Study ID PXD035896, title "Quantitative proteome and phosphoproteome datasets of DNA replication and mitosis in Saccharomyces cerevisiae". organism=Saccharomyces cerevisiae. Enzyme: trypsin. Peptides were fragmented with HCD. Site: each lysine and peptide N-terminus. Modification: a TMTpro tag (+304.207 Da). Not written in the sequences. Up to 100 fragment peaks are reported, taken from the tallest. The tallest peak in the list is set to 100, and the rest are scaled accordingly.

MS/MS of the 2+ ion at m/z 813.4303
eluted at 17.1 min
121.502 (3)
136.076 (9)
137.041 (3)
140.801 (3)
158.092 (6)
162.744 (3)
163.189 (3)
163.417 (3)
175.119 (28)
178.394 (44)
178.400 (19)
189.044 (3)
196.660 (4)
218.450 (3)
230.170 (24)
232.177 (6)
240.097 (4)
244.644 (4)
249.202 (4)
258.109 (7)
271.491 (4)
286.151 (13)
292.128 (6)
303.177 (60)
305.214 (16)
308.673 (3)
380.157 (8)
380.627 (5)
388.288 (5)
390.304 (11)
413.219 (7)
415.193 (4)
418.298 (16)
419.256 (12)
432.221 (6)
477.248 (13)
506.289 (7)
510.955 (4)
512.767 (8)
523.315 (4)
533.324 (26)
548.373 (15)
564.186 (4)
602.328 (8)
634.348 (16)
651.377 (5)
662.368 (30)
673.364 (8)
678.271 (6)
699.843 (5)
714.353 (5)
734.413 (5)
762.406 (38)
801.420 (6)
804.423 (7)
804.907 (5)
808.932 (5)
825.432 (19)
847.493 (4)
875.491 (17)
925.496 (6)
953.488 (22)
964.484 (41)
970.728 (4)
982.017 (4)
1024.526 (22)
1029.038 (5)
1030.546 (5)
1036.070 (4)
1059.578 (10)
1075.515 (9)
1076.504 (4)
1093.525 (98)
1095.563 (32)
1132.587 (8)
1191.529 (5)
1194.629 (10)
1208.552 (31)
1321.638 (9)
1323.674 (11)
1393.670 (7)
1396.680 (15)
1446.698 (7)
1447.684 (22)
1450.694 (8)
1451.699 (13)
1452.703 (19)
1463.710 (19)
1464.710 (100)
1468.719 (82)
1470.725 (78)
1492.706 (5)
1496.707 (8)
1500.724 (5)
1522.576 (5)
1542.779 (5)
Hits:
1) LDEYQAAVEQR - 99%
Monoisotopic mass: 1624.8381 Da | Precursor error: +4.9 ppm | Explained intensity: 43% | Protein match: DNA polymerase epsilon subunit D (DPB4, Q04603) | Location: 115-125 | Taxon: Saccharomyces cerevisiae | Observed mass: 1624.846 Da | Order not shown by the fragments: none
Annotation: y9 at 1093.525, y2 at 303.177, y8 at 964.484, b7 at 1095.563, y10 at 1208.552, b3 at 662.368, y1 at 175.119, b2 at 533.324, b6 at 1024.526, b5 at 953.488, b4 at 825.432, b1 at 418.298, whole tag at 305.214, y2-NH3 at 286.151, a1 at 390.304, b9 at 1323.674, b8 at 1194.629, y9-H2O at 1075.515, imm. Y at 136.076, y5 at 602.328, y6 at 673.364, precursor-H2O++ at 804.423, internal-EQ at 258.109, y1-NH3 at 158.092, a5 at 925.496, internal-YQ at 292.128, y3 at 432.221, y7 at 801.420, y10-NH3 at 1191.529, precursor-NH3++ at 804.907, internal-EQ-H2O at 240.097, y9-NH3 at 1076.504, y3-NH3 at 415.193